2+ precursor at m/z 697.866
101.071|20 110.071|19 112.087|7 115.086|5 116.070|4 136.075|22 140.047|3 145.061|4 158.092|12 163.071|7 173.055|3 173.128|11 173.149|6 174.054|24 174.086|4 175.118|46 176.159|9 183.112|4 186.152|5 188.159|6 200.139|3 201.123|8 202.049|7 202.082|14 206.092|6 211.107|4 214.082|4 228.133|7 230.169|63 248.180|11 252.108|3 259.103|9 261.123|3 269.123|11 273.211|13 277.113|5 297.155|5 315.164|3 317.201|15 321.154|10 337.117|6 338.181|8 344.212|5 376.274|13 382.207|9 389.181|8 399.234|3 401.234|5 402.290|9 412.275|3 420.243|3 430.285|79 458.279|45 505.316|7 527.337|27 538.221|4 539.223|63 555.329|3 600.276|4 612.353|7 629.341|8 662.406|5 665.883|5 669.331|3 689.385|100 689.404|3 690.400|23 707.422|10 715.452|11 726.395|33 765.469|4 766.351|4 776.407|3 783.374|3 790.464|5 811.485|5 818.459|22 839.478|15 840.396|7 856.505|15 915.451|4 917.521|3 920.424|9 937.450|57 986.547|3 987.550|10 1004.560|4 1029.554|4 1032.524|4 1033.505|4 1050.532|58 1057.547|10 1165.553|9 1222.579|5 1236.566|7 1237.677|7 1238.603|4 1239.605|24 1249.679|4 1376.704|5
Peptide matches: {"[TMT6plex]-DLPGNLW[Dioxidation]YR": "very likely, 90%"}
Modifications: a TMT 6/10/11-plex tag on the N-terminus and dioxidation on W7 | Elemental formula: C61[13C]4H96N15[15N]O18 | Intensity explained: 52% | Cleavages seen: 8 of 8 | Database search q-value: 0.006 | Precursor neutral mass: 1393.717 Da | Residues the ladder does not order: none
Peaks accounted for: imm. R-NH3 (112.087); imm. Y (136.075); y1-NH3 (158.092); y1 (175.118); int(NL-CO) (200.139); int(NL) (228.133); intact tag (230.169); int(PGN) (269.123); a1 (317.201); y2-NH3 (321.154); y2 (338.181); int(LPGN) (382.207); a2 (430.285); b2 (458.279); a3 (527.337); y3-NH3 (539.223); b3 (555.329); int(PGNLW[Dioxidation]) (600.276); b4 (612.353); y4 (669.331); b5 (726.395); y5-NH3 (766.351); y5 (783.374); a6 (811.485); b6 (839.478); y6 (840.396); y7-NH3 (920.424); y7 (937.450); a7 (1029.554); y8-NH3 (1033.505); y8 (1050.532); b7 (1057.547)

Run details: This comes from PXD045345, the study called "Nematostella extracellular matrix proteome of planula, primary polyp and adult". Origin (species): Nematostella vectensis. Sample conditions: material: decellularized mesoglea (extracellular matrix). Proteins were cut into peptides with trypsin. Mass spectrometer: Q Exactive.